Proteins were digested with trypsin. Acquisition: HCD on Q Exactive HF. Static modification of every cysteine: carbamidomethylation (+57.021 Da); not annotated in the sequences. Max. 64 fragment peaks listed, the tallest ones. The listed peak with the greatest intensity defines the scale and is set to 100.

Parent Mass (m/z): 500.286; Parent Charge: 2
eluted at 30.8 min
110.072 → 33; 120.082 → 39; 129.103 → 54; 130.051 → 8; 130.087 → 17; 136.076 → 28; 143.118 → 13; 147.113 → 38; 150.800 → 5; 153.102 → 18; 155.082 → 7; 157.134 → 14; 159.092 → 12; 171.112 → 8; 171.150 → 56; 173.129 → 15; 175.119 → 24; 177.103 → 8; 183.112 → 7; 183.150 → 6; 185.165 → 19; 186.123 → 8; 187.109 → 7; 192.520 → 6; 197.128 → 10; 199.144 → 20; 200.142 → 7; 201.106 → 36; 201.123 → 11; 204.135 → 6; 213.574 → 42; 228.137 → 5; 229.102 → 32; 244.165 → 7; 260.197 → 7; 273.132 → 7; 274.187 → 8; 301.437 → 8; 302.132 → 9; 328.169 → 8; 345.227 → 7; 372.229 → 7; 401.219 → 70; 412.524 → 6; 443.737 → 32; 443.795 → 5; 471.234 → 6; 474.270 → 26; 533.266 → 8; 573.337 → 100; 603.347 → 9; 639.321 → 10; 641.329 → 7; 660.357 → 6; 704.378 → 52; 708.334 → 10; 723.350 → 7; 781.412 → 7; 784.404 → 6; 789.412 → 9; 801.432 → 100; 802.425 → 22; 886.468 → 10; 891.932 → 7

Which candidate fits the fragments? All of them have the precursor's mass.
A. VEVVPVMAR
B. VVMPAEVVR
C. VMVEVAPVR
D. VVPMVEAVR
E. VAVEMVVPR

VVPMVEAVR, listed as D.

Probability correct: 0.99
Annotation:
ion	m/z
a2	171.150
y1	175.119
b2	199.144
y2	274.187
int VPM	328.169
y3	345.227
y7 2+	401.219
y4	474.270
y5	573.337
y6	704.378
y7-NH3	784.404
y7	801.432